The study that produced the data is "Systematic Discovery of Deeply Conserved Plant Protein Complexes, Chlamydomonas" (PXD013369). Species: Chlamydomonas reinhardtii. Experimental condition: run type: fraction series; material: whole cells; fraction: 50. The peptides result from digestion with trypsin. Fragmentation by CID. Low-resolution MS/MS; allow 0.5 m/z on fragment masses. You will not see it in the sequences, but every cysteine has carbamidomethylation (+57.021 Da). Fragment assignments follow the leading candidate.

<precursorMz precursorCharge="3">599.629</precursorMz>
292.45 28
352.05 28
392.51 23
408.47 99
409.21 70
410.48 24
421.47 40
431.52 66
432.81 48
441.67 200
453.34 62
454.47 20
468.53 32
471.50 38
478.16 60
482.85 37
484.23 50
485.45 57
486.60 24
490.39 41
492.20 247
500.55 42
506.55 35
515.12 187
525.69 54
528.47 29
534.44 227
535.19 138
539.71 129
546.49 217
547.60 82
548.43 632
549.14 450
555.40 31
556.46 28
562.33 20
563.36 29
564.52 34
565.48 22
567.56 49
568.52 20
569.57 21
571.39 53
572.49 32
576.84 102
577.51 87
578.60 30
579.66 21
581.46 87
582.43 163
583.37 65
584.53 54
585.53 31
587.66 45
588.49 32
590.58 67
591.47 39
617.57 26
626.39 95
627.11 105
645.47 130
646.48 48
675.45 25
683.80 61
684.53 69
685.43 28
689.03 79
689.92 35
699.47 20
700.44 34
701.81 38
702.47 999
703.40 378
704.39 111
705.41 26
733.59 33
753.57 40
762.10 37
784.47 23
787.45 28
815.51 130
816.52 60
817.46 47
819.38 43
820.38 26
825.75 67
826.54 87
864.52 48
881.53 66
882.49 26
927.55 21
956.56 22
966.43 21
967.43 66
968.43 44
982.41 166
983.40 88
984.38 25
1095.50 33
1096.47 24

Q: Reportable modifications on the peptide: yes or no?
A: No modification to report.

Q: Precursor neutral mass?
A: It comes to 1795.865 Da, via (m/z − 1.00728) × 3.

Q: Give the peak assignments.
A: y5 = 546.49; y6 +V = 645.47; y7 +G = 702.47; y8 +I = 815.51; y8^2 = 408.47; b7 = 819.38; b8 +Y = 982.41; b8^2 = 492.20; b9 +I = 1095.50; b9^2 = 548.43; b10^2 +G = 576.84; b11^2 +V = 626.39; y6 13C = 646.48; y7 13C = 703.40; y8 13C = 816.52; b7 13C = 820.38; b8 13C = 983.40; b9 13C = 1096.47

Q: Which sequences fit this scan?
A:
1) YKEPGEDYIGVDGVQK (confidence 99%)

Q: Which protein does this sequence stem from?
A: Defective in cullin neddylation protein (CHLRE_12g487400v5, A0A2K3D2D4), residues 76 to 91.

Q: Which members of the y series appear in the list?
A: y5, y6, y7 and y8.

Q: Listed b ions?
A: b7, b8, b9, b10 and b11.

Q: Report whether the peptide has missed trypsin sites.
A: No cut occurred after K2, so the count is 1.